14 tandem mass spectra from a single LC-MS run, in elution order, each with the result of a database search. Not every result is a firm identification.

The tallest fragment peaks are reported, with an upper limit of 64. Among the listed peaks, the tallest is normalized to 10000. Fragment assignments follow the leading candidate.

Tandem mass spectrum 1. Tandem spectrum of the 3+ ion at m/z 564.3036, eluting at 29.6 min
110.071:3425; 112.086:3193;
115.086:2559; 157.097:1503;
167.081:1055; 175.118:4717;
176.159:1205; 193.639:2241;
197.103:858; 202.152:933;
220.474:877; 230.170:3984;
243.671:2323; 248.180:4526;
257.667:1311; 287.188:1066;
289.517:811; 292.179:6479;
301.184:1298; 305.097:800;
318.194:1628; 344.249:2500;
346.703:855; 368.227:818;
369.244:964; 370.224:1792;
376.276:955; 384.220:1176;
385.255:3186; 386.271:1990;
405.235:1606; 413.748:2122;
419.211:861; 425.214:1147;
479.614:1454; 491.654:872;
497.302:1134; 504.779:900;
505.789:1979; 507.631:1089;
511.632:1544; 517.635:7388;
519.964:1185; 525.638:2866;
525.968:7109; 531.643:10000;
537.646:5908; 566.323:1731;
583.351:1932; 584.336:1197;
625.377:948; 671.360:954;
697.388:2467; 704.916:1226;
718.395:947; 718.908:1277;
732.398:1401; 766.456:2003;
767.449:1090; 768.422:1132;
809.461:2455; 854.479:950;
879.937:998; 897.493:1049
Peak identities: 112.086 (immonium R-NH3), 175.118 (y1), 193.639 (b1²⁺), 230.170 (intact tag), 257.667 (b2²⁺), 292.179 (b3-H3PO4²⁺), 368.227 (y3-NH3), 384.220 (b5-H3PO4²⁺), 385.255 (y3), 386.271 (b1), 405.235 (y7-NH3²⁺), 413.748 (y7²⁺), 497.302 (b2-NH3), 505.789 (y9²⁺), 531.643 (precursor-H3PO4³⁺), 583.351 (b3-H3PO4), 625.377 (y5-NH3), 809.461 (y7-NH3)
Potential peptides: {"[TMT6plex]-RQS[Phospho]PSPSTRPIR": 0.65, "[TMT6plex]-RQSPS[Phospho]PSTRPIR": 0.30}
The doubt is over which residue is modified.

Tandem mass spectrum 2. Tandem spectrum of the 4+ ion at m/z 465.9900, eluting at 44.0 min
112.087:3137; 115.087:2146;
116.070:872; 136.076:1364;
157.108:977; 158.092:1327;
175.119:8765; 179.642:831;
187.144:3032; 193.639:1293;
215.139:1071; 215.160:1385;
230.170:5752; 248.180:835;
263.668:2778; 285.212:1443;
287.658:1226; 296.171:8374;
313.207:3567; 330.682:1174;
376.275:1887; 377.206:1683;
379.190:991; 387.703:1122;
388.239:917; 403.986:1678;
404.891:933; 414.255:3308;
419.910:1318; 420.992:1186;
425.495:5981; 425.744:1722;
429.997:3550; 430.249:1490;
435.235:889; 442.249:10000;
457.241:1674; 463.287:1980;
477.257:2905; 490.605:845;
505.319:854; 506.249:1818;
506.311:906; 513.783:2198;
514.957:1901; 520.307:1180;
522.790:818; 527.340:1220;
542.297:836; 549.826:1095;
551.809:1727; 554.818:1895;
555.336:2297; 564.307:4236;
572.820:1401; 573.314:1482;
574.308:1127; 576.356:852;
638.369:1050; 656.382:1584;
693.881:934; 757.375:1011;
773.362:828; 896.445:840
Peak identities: 112.087 (immonium R-NH3), 136.076 (immonium Y), 157.108 (y1-H2O), 158.092 (y1-NH3), 175.119 (y1), 230.170 (intact tag), 287.658 (y4-NH3²⁺), 296.171 (y4²⁺), 313.207 (y2-H2O), 330.682 (y5-H3PO4²⁺), 377.206 (b1), 387.703 (y6-H3PO4²⁺), 442.249 (b2-CH4SO), 477.257 (y3-NH3), 506.249 (b2), 555.336 (b3-CH4SO), 572.820 (y9-H3PO4²⁺), 574.308 (y4-NH3), 656.382 (b4-CH4SO), 693.881 (y11-H3PO4²⁺)
Potential peptides: {"[TMT6plex]-M[Oxidation]EITIRNS[Phospho]PYRR": 0.98}

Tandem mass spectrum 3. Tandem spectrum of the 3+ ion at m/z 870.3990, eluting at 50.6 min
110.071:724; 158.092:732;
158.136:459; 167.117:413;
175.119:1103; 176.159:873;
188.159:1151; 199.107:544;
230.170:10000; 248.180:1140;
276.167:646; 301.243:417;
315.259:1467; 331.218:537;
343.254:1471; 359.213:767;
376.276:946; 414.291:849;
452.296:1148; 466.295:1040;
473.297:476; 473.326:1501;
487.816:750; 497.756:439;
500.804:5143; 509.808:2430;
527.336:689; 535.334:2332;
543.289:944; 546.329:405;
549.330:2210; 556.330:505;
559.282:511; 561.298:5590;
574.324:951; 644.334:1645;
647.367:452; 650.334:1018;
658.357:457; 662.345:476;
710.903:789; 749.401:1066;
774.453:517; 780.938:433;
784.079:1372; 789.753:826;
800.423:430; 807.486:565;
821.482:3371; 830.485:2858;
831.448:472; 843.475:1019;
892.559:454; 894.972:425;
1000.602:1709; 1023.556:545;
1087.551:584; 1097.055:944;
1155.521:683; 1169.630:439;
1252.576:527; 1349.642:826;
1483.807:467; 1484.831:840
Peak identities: 158.092 (y1-NH3), 175.119 (y1), 230.170 (intact tag), 276.167 (y2), 315.259 (a1), 343.254 (b1), 414.291 (b2), 466.295 (b4²⁺), 500.804 (b5-H3PO4²⁺), 543.289 (y5-H2O), 546.329 (a3), 549.330 (b6-H3PO4²⁺), 561.298 (y5), 574.324 (b3), 644.334 (y6-H3PO4), 710.903 (b9-H3PO4²⁺), 1000.602 (b5-H3PO4)
Potential peptides: {"[TMT6plex]-IAC[Carbamidomethyl]K[TMT6plex]S[Phospho]PPPESM[Oxidation]DT[Phospho]PTSTR": 0.75, "[TMT6plex]-IAC[Carbamidomethyl]K[TMT6plex]S[Phospho]PPPES[Phospho]M[Oxidation]DTPTSTR": 0.20}
The doubt is over which residue is modified.

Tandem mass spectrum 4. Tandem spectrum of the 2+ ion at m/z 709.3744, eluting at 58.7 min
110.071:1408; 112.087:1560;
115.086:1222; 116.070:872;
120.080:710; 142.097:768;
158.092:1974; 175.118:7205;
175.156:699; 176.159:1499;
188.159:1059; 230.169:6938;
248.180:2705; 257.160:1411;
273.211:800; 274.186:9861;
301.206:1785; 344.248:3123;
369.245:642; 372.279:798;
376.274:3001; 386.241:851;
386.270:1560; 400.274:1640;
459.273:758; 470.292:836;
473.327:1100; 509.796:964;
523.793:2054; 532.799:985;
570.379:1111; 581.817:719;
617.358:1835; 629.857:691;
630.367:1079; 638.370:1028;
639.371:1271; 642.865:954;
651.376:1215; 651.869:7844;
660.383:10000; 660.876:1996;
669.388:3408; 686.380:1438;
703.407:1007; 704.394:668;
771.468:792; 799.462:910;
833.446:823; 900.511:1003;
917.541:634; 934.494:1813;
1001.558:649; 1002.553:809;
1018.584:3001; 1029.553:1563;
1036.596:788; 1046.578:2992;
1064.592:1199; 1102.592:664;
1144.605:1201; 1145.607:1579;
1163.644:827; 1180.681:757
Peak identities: 112.087 (immonium R-NH3), 120.080 (immonium F), 158.092 (y1-NH3), 175.118 (y1), 230.169 (intact tag), 257.160 (y2-NH3), 274.186 (y2), 386.270 (b1), 459.273 (b6-H3PO4²⁺), 470.292 (b2-NH3), 523.793 (b7-H3PO4²⁺), 617.358 (y5), 660.383 (precursor-H3PO4²⁺), 686.380 (y6-H3PO4), 703.407 (b4-H3PO4), 833.446 (y7-H3PO4), 917.541 (b6-H3PO4), 934.494 (y8-H3PO4), 1046.578 (b7-H3PO4)
Potential peptides: {"[TMT6plex]-RTFS[Phospho]LTEVR": 0.70, "[TMT6plex]-RTFSLT[Phospho]EVR": 0.30}
The doubt is over which residue is modified.

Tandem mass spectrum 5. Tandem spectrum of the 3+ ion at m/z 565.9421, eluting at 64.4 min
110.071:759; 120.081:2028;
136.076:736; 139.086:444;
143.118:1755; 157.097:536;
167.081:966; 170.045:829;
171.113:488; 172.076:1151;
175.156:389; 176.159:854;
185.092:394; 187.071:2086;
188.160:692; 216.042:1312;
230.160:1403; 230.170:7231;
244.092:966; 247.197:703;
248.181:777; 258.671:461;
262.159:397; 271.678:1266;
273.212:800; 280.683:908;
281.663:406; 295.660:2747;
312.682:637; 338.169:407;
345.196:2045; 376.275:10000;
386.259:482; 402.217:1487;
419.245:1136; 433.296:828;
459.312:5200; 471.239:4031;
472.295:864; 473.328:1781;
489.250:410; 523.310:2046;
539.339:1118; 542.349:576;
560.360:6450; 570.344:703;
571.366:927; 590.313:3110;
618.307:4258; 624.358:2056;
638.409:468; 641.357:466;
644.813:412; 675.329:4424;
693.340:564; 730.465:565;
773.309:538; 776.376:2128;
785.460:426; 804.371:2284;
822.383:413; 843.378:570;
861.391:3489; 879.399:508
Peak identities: 120.081 (immonium F), 230.160 (y2-CH4SO²⁺), 230.170 (intact tag), 244.092 (GEG internal), 262.159 (y2²⁺), 280.683 (y3-CH4SO²⁺), 312.682 (y3²⁺), 345.196 (b1), 376.275 (y1), 402.217 (b2), 459.312 (y2-CH4SO), 471.239 (b3-H3PO4), 523.310 (y2), 560.360 (y3-CH4SO), 618.307 (b4-H3PO4), 624.358 (y3), 675.329 (b5-H3PO4), 730.465 (y5-CH4SO), 773.309 (b5), 804.371 (b6-H3PO4), 861.391 (b7-H3PO4)
Potential peptides: {"[TMT6plex]-DGS[Phospho]FGEGLTM[Oxidation]K[TMT6plex]": 0.99}

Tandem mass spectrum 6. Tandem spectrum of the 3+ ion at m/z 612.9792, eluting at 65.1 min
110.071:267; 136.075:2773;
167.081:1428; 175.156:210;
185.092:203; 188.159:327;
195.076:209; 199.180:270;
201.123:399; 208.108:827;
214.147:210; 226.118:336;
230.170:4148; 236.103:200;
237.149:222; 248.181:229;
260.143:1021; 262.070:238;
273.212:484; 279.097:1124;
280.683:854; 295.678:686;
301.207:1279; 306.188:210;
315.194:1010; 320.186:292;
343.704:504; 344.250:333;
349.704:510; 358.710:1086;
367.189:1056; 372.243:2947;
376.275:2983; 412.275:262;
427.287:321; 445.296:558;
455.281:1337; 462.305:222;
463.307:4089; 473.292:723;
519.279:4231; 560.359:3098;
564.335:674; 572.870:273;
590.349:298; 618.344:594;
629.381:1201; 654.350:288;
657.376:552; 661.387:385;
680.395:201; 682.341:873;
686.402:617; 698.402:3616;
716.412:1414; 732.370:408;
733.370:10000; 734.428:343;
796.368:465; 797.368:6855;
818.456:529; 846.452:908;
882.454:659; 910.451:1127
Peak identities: 136.075 (immonium Y), 167.081 (PS-H2O internal), 185.092 (PS internal), 201.123 (IS internal), 230.170 (intact tag), 273.212 (a1), 279.097 (YD internal), 280.683 (y3²⁺), 301.207 (b1), 315.194 (y4-H3PO4²⁺), 344.250 (a2), 358.710 (y5-H3PO4²⁺), 372.243 (b2), 376.275 (y1), 445.296 (y2-H2O), 455.281 (b3-CH4SO), 463.307 (y2), 519.279 (b3), 560.359 (y3), 618.344 (b4-CH4SO), 629.381 (y4-H3PO4), 654.350 (a4), 682.341 (b4), 716.412 (y5-H3PO4), 733.370 (b5-CH4SO), 797.368 (b5), 846.452 (b6-CH4SO), 882.454 (a6), 910.451 (b6)
Potential peptides: {"[TMT6plex]-AAM[Oxidation]YDIISS[Phospho]PSK[TMT6plex]": 0.98}

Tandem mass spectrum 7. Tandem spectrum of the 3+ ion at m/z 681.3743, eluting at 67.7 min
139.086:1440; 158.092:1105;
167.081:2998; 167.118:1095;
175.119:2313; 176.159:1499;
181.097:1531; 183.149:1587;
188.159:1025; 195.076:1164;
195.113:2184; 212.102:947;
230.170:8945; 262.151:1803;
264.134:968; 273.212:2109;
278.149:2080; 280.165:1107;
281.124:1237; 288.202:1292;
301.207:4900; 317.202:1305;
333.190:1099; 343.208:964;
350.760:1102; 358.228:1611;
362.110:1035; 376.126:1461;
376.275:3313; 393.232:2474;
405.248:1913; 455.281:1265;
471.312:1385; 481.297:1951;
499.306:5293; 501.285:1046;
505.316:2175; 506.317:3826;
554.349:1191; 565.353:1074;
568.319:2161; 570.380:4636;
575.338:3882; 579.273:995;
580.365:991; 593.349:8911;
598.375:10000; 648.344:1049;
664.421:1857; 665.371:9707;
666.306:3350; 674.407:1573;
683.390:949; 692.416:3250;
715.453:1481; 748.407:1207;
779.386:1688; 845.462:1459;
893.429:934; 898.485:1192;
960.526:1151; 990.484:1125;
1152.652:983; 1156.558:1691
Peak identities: 158.092 (y1-NH3), 175.119 (y1), 230.170 (intact tag), 273.212 (a1), 301.207 (b1), 333.190 (y6²⁺), 343.208 (y3), 376.126 (PPT[Phospho] internal), 405.248 (PPPL internal), 471.312 (a3), 481.297 (b3-H2O), 499.306 (b3), 568.319 (y5), 570.380 (a4), 580.365 (b4-H2O), 598.375 (b4), 648.344 (y6-NH3), 665.371 (y6), 748.407 (y7-H3PO4), 845.462 (y8-H3PO4), 1152.652 (y11-H3PO4)
Potential peptides: {"[TMT6plex]-APTVPPPLPPT[Phospho]PPQPAR": 0.99}

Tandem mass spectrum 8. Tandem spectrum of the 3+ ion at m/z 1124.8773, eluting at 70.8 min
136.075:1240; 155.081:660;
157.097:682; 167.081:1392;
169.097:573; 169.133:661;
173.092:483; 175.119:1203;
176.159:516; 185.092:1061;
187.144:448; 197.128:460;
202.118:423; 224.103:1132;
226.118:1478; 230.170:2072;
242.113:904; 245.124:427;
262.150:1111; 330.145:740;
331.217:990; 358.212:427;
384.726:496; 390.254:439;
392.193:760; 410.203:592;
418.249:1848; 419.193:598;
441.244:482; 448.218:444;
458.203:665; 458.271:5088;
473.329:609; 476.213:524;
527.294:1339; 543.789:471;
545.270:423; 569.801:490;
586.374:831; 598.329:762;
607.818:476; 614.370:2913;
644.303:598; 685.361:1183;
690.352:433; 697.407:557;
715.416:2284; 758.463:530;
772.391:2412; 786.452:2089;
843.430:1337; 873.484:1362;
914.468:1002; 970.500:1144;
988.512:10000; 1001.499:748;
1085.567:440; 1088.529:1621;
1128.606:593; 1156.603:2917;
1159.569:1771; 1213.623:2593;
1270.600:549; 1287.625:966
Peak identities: 136.075 (immonium Y), 155.081 (GP internal), 157.097 (SP-CO internal), 167.081 (SP-H2O internal), 169.097 (PA internal), 169.133 (PV-CO internal), 173.092 (TA internal), 175.119 (y1), 185.092 (SP internal), 197.128 (PV internal), 224.103 (GPS-H2O internal), 226.118 (PAG internal), 230.170 (intact tag), 242.113 (GPS internal), 245.124 (y2-NH3), 262.150 (y2), 331.217 (b1), 390.254 (a2), 410.203 (PAGPS internal), 418.249 (b2), 419.193 (PSYA internal), 441.244 (y4-NH3), 458.271 (y4), 527.294 (y5-H3PO4), 586.374 (a4), 598.329 (y6-H3PO4), 614.370 (b4), 685.361 (y7-H3PO4), 697.407 (b5-H2O), 715.416 (b5), 758.463 (a6), 772.391 (y8-H3PO4), 786.452 (b6), 843.430 (y9-H3PO4), 873.484 (b7), 914.468 (y10-H3PO4), 970.500 (b8-H2O), 988.512 (b8), 1001.499 (y11-H3PO4), 1085.567 (b9), 1088.529 (y12-H3PO4), 1128.606 (a10), 1156.603 (b10), 1159.569 (y13-H3PO4), 1213.623 (b11), 1287.625 (y14-H3PO4)
Potential peptides: {"[TMT6plex]-TSPVTASDPAGPSYAAATLQASSAASSAS[Phospho]PVSR": 0.99}

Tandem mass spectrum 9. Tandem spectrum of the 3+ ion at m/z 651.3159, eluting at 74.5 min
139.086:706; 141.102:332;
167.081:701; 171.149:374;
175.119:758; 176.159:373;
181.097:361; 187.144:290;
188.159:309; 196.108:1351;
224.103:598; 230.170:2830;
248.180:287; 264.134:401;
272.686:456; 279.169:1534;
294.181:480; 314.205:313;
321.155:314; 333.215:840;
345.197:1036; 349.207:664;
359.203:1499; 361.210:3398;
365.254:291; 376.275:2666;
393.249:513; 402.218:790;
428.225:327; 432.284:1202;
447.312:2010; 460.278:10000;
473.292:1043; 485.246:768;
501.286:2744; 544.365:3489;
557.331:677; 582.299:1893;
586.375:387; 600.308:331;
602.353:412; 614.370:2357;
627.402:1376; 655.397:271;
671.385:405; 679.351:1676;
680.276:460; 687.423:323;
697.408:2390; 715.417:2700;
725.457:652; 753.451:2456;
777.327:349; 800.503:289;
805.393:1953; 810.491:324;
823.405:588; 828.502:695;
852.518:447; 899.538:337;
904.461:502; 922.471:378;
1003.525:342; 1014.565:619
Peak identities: 175.119 (y1), 230.170 (intact tag), 294.181 (VPP internal), 333.215 (a1), 359.203 (y3), 361.210 (b1), 393.249 (VPPV internal), 428.225 (y4-H3PO4), 432.284 (a2), 460.278 (b2), 485.246 (y5-H3PO4), 557.331 (b3), 582.299 (y6-H3PO4), 679.351 (y7-H3PO4), 680.276 (y6), 725.457 (a5), 753.451 (b5), 777.327 (y7), 852.518 (b6)
Potential peptides: {"[TMT6plex]-MVPPVVVGS[Phospho]PPGS[Phospho]PSR": 0.98}

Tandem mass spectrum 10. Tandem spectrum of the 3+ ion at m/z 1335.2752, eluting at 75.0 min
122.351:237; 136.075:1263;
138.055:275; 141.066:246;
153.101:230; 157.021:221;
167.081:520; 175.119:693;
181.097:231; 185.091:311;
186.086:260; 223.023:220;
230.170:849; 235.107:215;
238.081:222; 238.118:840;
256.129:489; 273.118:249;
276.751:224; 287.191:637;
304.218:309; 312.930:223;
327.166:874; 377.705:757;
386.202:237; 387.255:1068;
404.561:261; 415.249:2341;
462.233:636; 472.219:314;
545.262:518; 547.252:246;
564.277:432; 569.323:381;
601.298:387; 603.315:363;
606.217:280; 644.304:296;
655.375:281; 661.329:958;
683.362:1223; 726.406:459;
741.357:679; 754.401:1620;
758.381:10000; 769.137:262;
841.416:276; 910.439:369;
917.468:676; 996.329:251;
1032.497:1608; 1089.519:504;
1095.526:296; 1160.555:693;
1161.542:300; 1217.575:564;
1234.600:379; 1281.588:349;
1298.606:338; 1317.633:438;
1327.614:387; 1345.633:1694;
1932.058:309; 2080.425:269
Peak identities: 136.075 (immonium Y), 167.081 (PS-H2O internal), 175.119 (y1), 185.091 (PS internal), 186.086 (NA internal), 230.170 (intact tag), 235.107 (AY internal), 238.118 (PSA-H2O internal), 256.129 (PSA internal), 273.118 (SQG internal), 287.191 (b1), 327.166 (PSAA internal), 387.255 (a2), 415.249 (b2), 547.252 (y4-NH3), 564.277 (y4), 569.323 (b4), 603.315 (PSAAYL internal), 644.304 (y5-NH3), 655.375 (a5), 661.329 (y5), 683.362 (b5), 726.406 (a6), 741.357 (y6-NH3), 754.401 (b6), 758.381 (y6), 841.416 (y7-H3PO4), 917.468 (b7), 1032.497 (b8), 1089.519 (b9), 1160.555 (b10), 1217.575 (b11), 1298.606 (y12-H3PO4), 1317.633 (a12), 1327.614 (b12-H2O), 1345.633 (b12)
Potential peptides: {"[TMT6plex]-GQPGNAYDGAGQPSAAYLSMSQGAVANANST[Phospho]PPPYER": 0.80, "[TMT6plex]-GQPGNAYDGAGQPSAAYLSMSQGAVANANS[Phospho]TPPPYER": 0.10}
The doubt is over which residue is modified.

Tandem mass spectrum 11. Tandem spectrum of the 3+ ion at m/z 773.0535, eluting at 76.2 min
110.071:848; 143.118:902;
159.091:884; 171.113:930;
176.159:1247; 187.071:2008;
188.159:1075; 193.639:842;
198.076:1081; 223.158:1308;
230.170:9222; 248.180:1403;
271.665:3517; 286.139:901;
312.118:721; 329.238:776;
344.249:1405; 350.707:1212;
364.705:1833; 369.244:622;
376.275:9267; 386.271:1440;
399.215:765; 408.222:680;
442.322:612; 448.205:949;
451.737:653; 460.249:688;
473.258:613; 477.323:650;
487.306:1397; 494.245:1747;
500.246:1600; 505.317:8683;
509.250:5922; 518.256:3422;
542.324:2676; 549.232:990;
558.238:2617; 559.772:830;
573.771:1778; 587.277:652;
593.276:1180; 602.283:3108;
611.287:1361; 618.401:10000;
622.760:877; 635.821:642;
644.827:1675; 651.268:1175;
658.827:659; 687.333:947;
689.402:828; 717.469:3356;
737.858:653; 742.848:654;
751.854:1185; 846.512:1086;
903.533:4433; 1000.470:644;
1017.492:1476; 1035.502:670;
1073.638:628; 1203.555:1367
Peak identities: 143.118 (GI-CO internal), 159.091 (immonium W), 171.113 (GI internal), 187.071 (EG internal), 193.639 (b1²⁺), 230.170 (intact tag), 271.665 (b3-H3PO4²⁺), 286.139 (GEV internal), 364.705 (b4-H3PO4²⁺), 376.275 (y1), 386.271 (b1), 408.222 (b5-H3PO4²⁺), 448.205 (b5-H2O²⁺), 451.737 (b6-H3PO4²⁺), 487.306 (y2-H2O), 505.317 (y2), 509.250 (b7-H3PO4²⁺), 542.324 (b3-H3PO4), 549.232 (b7-H2O²⁺), 558.238 (b7²⁺), 573.771 (b8-H3PO4²⁺), 602.283 (b9-H3PO4²⁺), 618.401 (y3), 622.760 (b8²⁺), 651.268 (b9²⁺), 658.827 (b10-H3PO4²⁺), 687.333 (b11-H3PO4²⁺), 717.469 (y4), 751.854 (b12-H3PO4²⁺), 846.512 (y5), 903.533 (y6), 1017.492 (b7-H3PO4), 1073.638 (y8), 1203.555 (b9-H3PO4)
Potential peptides: {"[TMT6plex]-RSS[Phospho]WSSDEGIGEVLEK[TMT6plex]": 0.80, "[TMT6plex]-RS[Phospho]SWSSDEGIGEVLEK[TMT6plex]": 0.15}
The doubt is over which residue is modified.

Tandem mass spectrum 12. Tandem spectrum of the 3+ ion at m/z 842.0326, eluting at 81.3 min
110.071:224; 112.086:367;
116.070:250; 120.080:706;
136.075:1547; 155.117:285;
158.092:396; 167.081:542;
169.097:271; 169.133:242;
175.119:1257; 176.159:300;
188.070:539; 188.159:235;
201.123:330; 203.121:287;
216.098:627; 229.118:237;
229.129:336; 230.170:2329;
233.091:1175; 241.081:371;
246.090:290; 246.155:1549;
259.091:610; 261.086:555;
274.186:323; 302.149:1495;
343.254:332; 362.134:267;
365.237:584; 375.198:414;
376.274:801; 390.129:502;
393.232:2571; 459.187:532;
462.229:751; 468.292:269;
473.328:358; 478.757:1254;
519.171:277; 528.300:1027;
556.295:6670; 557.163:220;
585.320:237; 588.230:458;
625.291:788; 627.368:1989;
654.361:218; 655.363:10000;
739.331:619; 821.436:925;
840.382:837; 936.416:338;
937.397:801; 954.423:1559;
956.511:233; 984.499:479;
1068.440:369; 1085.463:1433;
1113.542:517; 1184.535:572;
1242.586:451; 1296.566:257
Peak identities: 112.086 (immonium R-NH3), 136.075 (immonium Y), 158.092 (y1-NH3), 175.119 (y1), 201.123 (EV-CO internal), 216.098 (NT internal), 229.118 (EV internal), 229.129 (y2-NH3), 230.170 (intact tag), 241.081 (EE-H2O internal), 246.090 (MN internal), 246.155 (y2), 259.091 (EE internal), 365.237 (a1), 375.198 (y3), 393.232 (b1), 462.229 (y4), 528.300 (a2), 556.295 (b2), 557.163 (PS[Phospho]YE internal), 625.291 (y5), 627.368 (a3), 655.363 (b3), 739.331 (y6), 821.436 (b5-H3PO4), 840.382 (y7), 936.416 (y8-H2O), 937.397 (y8-NH3), 954.423 (y8), 984.499 (b6-H3PO4), 1068.440 (y9-NH3), 1085.463 (y9), 1113.542 (b7-H3PO4), 1184.535 (y10), 1242.586 (b8-H3PO4)
Potential peptides: {"[TMT6plex]-YYVPS[Phospho]YEEVMNTNYSEAR": 0.99}

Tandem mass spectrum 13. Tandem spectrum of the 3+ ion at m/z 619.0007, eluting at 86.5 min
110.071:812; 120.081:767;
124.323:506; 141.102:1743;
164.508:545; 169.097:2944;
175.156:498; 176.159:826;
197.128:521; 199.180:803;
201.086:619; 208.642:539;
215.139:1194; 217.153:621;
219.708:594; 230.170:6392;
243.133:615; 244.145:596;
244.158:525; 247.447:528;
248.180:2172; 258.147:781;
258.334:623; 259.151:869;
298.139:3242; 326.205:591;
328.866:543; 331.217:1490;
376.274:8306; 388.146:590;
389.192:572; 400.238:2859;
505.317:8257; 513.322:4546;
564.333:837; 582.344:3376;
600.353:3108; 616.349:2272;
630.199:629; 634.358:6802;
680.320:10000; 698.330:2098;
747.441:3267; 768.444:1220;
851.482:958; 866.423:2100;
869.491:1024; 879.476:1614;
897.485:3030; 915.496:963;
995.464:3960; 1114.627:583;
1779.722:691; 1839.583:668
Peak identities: 141.102 (PA-CO internal), 169.097 (PA internal), 201.086 (AE internal), 215.139 (EI-CO internal), 230.170 (intact tag), 243.133 (EI internal), 244.158 (y2-H2O²⁺), 298.139 (PAE internal), 331.217 (b1), 376.274 (y1), 400.238 (b2-H3PO4), 505.317 (y2), 513.322 (b3-H3PO4), 600.353 (b4-H3PO4), 616.349 (y3-H2O), 634.358 (y3), 680.320 (b4-H2O), 698.330 (b4), 747.441 (y4), 768.444 (b6-H3PO4), 866.423 (b6), 897.485 (b7-H3PO4), 995.464 (b7)
Potential peptides: {"[TMT6plex]-TS[Phospho]LSPAEILEEK[TMT6plex]": 0.98}

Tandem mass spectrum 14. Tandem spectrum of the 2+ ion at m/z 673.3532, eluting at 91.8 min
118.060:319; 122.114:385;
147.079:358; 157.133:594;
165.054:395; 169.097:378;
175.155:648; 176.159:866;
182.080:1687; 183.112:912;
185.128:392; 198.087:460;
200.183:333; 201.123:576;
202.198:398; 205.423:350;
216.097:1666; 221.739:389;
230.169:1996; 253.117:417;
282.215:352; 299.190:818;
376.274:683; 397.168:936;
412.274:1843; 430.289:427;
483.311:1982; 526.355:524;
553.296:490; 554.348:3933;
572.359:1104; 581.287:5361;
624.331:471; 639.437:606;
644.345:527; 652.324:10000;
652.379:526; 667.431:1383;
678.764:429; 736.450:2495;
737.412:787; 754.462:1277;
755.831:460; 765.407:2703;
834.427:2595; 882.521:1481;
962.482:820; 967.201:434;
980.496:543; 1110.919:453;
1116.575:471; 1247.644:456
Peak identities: 230.169 (intact tag), 376.274 (y1), 483.311 (b3-H3PO4), 553.296 (a3), 581.287 (b3), 765.407 (y4)
Potential peptides: {"[TMT6plex]-IGT[Phospho]C[Carbamidomethyl]QTK[TMT6plex]": 0.35, "[TMT6plex]-LGT[Phospho]C[Carbamidomethyl]QTK[TMT6plex]": 0.35}
These differ only by I and L, which have the same mass.

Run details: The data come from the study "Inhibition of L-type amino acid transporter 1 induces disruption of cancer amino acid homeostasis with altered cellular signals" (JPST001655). The sample material stems from Homo sapiens. Phosphoproteomics of three human biliary tract cancer cell lines treated briefly with the LAT1 inhibitor JPH203 versus untreated controls. Cells were treated for 15 or 30 minutes to find immediate phosphorylation signaling changes. Conditions of this sample: material: biliary tract cancer cells; strain: KKU-213; time: 30 min; extract: Fe(III)-IMAC phosphopeptide enrichment. The enzyme used for digestion was trypsin. The instrument was Q Exactive.